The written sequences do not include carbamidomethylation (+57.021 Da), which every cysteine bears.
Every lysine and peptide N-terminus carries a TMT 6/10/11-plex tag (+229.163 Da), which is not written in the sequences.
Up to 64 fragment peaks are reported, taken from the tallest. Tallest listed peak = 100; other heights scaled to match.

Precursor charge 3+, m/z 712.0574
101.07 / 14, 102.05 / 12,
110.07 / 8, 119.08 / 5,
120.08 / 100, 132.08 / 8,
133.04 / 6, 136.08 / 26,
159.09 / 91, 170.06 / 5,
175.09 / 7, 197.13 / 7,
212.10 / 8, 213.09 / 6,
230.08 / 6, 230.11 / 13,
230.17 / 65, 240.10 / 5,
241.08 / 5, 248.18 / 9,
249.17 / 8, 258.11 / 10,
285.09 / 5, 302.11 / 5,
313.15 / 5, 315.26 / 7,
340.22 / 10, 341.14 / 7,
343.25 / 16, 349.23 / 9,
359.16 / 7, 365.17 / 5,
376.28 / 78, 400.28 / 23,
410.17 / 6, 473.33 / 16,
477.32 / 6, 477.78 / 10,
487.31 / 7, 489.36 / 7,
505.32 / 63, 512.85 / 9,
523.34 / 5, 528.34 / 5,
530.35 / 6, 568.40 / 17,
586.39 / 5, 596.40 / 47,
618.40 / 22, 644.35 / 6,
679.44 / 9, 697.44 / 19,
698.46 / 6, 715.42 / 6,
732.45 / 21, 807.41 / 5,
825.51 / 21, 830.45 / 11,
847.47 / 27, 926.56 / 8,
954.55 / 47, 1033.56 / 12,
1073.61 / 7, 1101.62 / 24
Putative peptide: IGPVTQEFWDNLEK [50%]; alternatively LGPVTQEFWDNLEK [50%]
The I/L forms fit the peaks equally well.
Fragment matches (best match): {"y1": 376.28, "y2": 505.32, "y3": 618.40, "y4": 732.45, "y5": 847.47, "y6": 1033.56, "b1": 343.25, "b2": 400.28, "b4": 596.40, "b5": 697.44, "b6": 825.51, "b7": 954.55, "b8": 1101.62, "y2-H2O": 487.31, "y4-NH3": 715.42, "y5-NH3": 830.45, "a1": 315.26, "a4": 568.40, "a7": 926.56, "internal PV": 197.13, "internal TQ-H2O": 212.10, "internal DN": 230.08, "internal TQ": 230.11, "internal QE-H2O": 240.10, "internal QE": 258.11, "internal WD": 302.11, "internal TQE-H2O": 341.14, "internal TQE": 359.16, "imm Q": 101.07, "imm E": 102.05, "imm F": 120.08, "imm W": 159.09, "cleaved tag": 230.17}

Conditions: Sampled organism(s): Canis lupus. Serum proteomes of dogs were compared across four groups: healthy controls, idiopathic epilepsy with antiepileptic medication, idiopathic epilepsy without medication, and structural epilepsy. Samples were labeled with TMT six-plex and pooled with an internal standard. The sample: material: serum. For digestion, trypsin was used. Spectra from Q Exactive.